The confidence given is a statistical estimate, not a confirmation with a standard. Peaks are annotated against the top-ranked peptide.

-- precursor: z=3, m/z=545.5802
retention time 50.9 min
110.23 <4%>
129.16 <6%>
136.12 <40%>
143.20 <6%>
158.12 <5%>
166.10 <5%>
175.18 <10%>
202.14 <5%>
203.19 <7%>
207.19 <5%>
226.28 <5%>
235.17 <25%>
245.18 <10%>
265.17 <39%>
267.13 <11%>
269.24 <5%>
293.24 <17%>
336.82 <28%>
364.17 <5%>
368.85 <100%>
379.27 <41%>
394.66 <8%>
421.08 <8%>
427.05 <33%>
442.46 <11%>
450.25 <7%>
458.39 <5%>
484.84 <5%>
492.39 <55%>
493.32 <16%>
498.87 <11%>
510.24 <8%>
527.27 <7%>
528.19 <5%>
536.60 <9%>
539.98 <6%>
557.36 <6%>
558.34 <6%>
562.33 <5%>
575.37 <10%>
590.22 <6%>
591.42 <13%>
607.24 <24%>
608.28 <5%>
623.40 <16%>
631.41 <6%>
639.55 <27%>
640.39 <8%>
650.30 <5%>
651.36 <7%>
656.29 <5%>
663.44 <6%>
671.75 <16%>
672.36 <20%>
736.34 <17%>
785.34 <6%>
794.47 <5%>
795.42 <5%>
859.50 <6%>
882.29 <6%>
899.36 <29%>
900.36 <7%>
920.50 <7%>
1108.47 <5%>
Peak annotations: 110.23 immonium H, 136.12 immonium Y, 158.12 y(1)-17, 175.18 y(1), 265.17 a(2), 293.24 b(2), 368.85 y(6)^2, 379.27 y(3), 450.25 b(7)^2, 492.39 y(4), 493.32 y(4) 13C, 498.87 b(8)^2, 527.27 b(4), 623.40 y(10)^2, 639.55 y(5), 640.39 y(5) 13C, 656.29 b(5), 671.75 y(11)^2, 736.34 y(6) or y(12)^2, 785.34 b(6), 899.36 b(7), 900.36 b(7) 13C, 1108.47 y(9)
Rank 1: YEPHEENPM[Oxidation]LGFR - 0.99
Modified residues: oxidation on M9
Elemental formula: C72H103N19O23S
Calculated mass: 1633.7195 Da
Error: -0.4 ppm
Share of listed intensity explained: 57%
Backbone bonds with an ion: 10 of 12
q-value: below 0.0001
Stretches of unproven order: Y1-E2, G11-F12

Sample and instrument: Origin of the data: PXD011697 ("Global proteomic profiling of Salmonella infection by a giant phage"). In terms of species, the sample is from Salmonella phage SPN3US. Proteins were cut into peptides with trypsin. Acquisition was done on Orbitrap Fusion Lumos. Fragment masses are of low resolution, good to about 0.5 m/z.